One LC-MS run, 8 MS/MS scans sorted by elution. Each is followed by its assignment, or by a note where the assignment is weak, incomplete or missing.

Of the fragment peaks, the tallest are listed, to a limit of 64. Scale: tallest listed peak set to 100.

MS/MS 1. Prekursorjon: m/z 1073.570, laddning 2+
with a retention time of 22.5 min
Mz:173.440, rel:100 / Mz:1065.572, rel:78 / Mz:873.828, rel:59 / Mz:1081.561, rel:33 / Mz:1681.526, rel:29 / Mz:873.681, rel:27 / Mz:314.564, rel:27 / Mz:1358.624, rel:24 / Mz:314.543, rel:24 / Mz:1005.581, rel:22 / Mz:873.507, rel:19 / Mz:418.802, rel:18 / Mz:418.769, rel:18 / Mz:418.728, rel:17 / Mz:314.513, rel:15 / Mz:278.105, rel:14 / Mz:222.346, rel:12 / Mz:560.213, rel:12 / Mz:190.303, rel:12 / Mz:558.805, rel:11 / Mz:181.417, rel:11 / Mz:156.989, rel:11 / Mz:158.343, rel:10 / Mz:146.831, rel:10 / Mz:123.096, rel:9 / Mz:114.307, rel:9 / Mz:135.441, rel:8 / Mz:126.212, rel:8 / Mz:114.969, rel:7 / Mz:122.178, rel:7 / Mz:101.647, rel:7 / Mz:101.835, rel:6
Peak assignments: no assignments
Best hit: no peptide assigned
Observed mass: 2145.125 Da

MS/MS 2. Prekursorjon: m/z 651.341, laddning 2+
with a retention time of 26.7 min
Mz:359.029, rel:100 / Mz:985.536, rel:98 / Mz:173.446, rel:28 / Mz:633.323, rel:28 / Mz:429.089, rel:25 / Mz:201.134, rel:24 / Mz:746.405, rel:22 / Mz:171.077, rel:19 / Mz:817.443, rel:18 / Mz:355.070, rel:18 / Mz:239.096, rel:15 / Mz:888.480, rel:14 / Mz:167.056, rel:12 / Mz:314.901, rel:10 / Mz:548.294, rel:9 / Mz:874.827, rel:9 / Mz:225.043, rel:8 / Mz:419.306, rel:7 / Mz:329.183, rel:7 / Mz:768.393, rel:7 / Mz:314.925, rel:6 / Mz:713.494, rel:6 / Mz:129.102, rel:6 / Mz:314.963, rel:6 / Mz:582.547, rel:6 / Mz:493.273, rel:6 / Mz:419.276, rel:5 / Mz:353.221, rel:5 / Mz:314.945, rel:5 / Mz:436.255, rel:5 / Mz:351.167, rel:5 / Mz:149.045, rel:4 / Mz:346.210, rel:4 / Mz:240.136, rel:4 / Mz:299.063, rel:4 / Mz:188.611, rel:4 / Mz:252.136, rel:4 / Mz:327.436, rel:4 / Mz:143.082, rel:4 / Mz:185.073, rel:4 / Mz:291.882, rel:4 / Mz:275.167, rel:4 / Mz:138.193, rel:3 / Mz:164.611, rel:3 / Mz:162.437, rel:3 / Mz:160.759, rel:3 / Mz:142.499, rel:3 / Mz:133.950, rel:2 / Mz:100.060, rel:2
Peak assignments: y1-H2O (129.102) | b2-H2O (171.077) | int(PAA) (240.136) | y3-NH3 (329.183) | y3 (346.210) | int(PAAL) (353.221) | y10++ (493.273) | y11-H2O++ (548.294) | y6 (633.323) | y7 (746.405) | y8 (817.443) | y9 (888.480) | y10 (985.536)
Best hit: STQPAALSAEQAK
Confidence in the match: 0.99
Could also be: none
Calculated monoisotopic mass: 1300.6623 Da
Taxon: Homo sapiens
Observed mass: 1300.667 Da

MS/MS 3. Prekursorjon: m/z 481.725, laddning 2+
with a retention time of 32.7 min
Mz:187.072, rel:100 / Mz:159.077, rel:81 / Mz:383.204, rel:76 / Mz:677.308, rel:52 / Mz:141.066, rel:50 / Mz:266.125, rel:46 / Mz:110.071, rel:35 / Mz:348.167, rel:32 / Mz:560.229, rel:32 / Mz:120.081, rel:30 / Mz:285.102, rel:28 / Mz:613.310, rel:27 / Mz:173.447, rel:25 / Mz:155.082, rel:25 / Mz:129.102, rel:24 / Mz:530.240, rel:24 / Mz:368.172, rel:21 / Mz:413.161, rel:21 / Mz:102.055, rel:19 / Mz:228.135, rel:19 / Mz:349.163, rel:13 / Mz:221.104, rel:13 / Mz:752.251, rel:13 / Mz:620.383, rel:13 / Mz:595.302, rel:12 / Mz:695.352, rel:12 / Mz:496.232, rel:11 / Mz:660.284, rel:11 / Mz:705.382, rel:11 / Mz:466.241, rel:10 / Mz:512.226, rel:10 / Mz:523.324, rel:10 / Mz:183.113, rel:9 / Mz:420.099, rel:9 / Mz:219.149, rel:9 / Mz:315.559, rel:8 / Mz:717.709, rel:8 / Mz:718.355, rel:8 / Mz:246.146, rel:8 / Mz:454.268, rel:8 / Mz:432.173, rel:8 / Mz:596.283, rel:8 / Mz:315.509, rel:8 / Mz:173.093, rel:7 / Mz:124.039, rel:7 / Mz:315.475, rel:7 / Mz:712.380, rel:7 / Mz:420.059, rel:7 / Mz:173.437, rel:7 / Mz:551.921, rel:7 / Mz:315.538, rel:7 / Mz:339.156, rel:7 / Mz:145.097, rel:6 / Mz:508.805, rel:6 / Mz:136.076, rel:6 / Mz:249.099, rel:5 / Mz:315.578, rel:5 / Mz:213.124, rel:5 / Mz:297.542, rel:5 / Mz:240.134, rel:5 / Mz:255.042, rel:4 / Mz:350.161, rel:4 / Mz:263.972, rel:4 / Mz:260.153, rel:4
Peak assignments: E immonium (102.055) | H immonium (110.071) | F immonium (120.081) | a2 (159.077) | b2 (187.072) | y2-H2O (228.135) | y2 (246.146) | y5++ (339.156) | y3 (383.204) | int(M[Oxidation]HQ) (413.161) | int(FM[Oxidation]H) (432.173) | y4-CH4SO (466.241) | y4-H2O (512.226) | y4 (530.240) | int(FM[Oxidation]HQ) (560.229) | y5-CH4SO (613.310) | y5-NH3 (660.284) | y5 (677.308) | y6-CH4SO (712.380)
Best hit: GEVFM[Oxidation]HQV
Confidence in the match: 0.95
Could also be: none
Calculated monoisotopic mass: 961.4328 Da
Taxon: Homo sapiens
Observed mass: 961.435 Da

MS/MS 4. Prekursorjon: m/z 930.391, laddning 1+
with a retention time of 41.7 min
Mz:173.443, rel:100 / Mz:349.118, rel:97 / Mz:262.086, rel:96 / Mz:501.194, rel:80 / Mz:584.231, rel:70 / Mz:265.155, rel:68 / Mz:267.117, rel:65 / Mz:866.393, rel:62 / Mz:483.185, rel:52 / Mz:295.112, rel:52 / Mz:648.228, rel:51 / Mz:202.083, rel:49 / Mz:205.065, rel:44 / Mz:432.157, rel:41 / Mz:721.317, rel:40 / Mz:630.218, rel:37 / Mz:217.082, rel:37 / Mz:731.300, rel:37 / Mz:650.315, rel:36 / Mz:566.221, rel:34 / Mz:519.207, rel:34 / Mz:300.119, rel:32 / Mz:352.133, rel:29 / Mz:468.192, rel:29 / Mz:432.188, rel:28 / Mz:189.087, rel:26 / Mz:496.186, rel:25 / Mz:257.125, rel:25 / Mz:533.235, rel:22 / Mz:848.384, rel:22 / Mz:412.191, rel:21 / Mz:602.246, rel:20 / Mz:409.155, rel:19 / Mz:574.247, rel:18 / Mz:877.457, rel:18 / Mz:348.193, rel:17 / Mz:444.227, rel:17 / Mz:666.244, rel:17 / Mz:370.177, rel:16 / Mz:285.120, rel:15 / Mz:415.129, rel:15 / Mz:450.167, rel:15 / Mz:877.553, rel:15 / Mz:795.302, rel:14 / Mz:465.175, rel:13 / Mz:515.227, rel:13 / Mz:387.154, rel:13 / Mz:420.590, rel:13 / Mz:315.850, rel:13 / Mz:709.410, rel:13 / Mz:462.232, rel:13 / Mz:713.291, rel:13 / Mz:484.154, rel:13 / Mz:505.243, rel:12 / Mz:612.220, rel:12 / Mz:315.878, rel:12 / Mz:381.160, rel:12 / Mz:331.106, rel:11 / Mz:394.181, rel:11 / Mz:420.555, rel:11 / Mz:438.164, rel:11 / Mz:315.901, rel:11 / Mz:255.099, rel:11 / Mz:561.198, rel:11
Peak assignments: a2 (189.087) | b2 (217.082) | y2 (265.155) | y3-CH4SO (348.193) | b4-H2O (387.154) | y3-H2O (394.181) | y3 (412.191) | b6-H2O (501.194) | b6 (519.207) | b7-CH4SO (602.246) | b7-H2O (648.228) | y7-CH4SO (650.315) | b7 (666.244) | b8-H2O (795.302) | precursor-CH4SO (866.393)
Best hit: SETSGGM[Oxidation]FV
Confidence in the match: 0.90
Could also be: none
Calculated monoisotopic mass: 929.3800 Da
Taxon: Homo sapiens
Observed mass: 929.384 Da

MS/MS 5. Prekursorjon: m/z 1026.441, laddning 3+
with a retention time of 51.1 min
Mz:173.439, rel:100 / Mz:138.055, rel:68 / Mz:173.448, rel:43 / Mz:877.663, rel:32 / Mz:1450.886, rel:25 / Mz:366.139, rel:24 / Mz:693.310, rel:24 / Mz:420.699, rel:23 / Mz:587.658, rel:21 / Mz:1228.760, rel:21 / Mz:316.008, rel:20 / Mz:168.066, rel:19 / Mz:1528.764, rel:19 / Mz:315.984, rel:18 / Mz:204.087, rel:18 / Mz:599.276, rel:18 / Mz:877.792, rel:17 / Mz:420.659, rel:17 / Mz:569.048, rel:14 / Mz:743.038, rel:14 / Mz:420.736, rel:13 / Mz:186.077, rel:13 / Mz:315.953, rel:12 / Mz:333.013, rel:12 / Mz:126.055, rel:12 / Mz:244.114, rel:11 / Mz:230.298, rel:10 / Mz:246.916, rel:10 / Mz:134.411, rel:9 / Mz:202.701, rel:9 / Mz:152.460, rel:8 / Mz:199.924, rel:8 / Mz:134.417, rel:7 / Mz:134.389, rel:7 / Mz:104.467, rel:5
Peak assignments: no assignments
Best hit: no confident match
Observed mass: 3076.301 Da

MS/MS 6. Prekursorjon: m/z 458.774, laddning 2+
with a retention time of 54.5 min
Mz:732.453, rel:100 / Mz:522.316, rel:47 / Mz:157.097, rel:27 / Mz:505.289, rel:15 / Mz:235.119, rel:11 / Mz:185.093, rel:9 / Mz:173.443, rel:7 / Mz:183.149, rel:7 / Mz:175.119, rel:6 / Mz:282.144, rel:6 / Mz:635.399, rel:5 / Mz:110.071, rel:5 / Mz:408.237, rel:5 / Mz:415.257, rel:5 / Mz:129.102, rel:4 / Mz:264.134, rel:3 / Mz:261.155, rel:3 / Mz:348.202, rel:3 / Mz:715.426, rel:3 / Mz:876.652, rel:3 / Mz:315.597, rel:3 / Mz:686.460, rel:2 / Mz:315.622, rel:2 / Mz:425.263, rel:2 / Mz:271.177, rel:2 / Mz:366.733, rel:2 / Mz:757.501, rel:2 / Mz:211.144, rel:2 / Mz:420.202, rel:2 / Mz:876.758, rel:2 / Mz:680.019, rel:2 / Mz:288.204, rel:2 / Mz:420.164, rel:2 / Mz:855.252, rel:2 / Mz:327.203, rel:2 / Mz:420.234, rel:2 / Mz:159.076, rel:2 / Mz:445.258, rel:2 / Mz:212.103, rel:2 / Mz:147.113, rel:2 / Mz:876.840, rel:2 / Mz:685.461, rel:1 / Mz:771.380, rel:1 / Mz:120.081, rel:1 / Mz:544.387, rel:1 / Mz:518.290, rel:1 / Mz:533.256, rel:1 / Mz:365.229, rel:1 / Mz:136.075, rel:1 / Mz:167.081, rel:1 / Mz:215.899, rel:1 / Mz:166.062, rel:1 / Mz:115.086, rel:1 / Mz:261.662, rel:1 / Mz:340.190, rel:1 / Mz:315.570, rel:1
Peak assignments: H immonium (110.071) | a2 (157.097) | b2-H2O (167.081) | y1 (175.119) | int(PI-CO) (183.149) | b2 (185.093) | int(PI) (211.144) | int(PH) (235.119) | y4++ (261.662) | b3-H2O (264.134) | y2-NH3 (271.177) | b3 (282.144) | y2 (288.204) | int(IPH) (348.202) | y6++ (366.733) | y3-NH3 (408.237) | y7++ (415.257) | y3 (425.263) | int(PIPH) (445.258) | y4-NH3 (505.289) | y4 (522.316) | y5 (635.399) | y6-NH3 (715.426) | y6 (732.453)
Best hit: SPPIPHLR
Confidence in the match: 0.98
Could also be: none
Calculated monoisotopic mass: 915.5290 Da
Taxon: Homo sapiens
Observed mass: 915.533 Da

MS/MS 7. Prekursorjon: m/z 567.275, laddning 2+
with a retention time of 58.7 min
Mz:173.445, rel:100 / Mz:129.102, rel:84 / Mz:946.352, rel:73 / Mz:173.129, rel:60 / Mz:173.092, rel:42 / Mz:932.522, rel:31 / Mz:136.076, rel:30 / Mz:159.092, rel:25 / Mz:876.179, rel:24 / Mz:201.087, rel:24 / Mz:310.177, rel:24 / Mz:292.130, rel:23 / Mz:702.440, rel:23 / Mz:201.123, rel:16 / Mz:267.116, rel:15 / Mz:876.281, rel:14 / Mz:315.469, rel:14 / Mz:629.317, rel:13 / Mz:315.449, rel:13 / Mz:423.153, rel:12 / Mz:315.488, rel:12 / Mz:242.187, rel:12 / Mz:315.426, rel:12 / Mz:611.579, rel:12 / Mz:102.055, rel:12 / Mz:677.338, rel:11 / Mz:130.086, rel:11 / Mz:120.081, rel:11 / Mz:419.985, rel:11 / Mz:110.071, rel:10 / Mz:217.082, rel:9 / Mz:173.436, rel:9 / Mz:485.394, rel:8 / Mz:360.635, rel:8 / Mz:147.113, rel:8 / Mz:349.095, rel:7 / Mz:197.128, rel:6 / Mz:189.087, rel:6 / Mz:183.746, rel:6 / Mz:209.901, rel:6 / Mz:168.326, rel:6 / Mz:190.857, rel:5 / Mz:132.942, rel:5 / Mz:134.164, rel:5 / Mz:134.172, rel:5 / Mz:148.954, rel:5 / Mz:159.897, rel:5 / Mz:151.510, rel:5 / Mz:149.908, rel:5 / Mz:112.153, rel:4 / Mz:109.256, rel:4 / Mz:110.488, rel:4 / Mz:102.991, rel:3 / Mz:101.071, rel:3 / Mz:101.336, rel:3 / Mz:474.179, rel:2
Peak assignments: no assignments
Best hit: no peptide assigned
Observed mass: 1132.535 Da

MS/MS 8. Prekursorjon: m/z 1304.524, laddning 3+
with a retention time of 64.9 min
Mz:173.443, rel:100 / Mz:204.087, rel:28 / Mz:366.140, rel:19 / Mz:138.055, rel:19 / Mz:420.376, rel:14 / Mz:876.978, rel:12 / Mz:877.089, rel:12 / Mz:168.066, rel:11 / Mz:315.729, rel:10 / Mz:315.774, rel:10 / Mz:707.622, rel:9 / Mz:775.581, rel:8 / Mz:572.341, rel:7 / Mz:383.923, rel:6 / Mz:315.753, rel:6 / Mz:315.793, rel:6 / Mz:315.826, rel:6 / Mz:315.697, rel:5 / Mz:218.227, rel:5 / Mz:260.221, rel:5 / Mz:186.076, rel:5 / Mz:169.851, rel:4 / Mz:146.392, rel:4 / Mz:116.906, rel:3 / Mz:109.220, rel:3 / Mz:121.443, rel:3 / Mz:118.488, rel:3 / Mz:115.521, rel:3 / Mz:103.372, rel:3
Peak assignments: no assignments
Best hit: no peptide assigned
Observed mass: 3910.550 Da

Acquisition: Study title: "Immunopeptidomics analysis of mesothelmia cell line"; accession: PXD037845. The origin of the sample is Homo sapiens. HLA class I immunopeptidome of a patient-derived epithelioid mesothelioma cell line, explored to find candidate tumor antigens (cancer testis antigens, endogenous retrovirus-derived and modified peptides) for vaccines. HLA-I peptides were immunoprecipitated from one cell line and fractionated into 10 pooled RP-HPLC fractions, each analysed by LC-MS/MS. No protease digestion was performed before the peptides were measured. MS used: Orbitrap Fusion.